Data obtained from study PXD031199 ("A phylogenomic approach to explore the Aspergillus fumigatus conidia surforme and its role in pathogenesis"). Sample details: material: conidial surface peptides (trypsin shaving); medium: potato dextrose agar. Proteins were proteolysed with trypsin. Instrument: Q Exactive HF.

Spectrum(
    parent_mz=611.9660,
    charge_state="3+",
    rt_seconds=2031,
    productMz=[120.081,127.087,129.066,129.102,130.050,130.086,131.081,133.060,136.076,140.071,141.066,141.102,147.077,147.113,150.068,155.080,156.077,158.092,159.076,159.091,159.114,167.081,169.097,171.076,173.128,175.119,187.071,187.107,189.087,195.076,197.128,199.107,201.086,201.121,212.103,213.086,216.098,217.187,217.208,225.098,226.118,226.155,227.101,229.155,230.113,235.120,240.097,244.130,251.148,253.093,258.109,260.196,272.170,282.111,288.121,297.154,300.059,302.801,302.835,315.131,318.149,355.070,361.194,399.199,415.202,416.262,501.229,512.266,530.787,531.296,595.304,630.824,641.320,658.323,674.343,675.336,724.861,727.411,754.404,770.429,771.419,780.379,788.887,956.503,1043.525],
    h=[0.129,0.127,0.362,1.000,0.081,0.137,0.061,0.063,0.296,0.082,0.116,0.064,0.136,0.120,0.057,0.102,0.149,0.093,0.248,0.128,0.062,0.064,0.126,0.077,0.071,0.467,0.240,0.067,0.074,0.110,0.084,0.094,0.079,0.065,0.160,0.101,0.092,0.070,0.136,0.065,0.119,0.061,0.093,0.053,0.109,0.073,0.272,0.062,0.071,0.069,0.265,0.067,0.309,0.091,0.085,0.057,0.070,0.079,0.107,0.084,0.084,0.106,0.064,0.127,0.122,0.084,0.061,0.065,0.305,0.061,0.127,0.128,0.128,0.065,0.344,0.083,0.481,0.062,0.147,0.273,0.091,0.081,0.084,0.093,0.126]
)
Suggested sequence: AGEQTSAESWGTGRAVAR - very high, 99%
Modifications: none
Molecular formula: C75H120N26O28
Calculated mass: 1832.8765 Da
Mass error: -0.2 ppm
Matched intensity: 35%
Bond coverage: 9 of 17
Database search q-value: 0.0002
Measured neutral mass: 1832.876 Da
Order not fixed by the main ion series: A1-G2, S9-R14, A15-A17
Fragment ions:
- b2, 129.066
- y1-NH3, 158.092
- imm(W), 159.091
- y1, 175.119
- internal GTG, 216.098
- a3, 230.113
- b3-H2O, 240.097
- b3, 258.109
- internal SAE, 288.121
- internal GEQ, 315.131
- y4, 416.262
- y10++, 530.787
- y11++, 595.304
- y12++, 630.824
- y13++, 674.343
- y14++, 724.861
- y8-NH3, 770.429
- y15-NH3++, 780.379
- y15++, 788.887
- y9-NH3, 956.503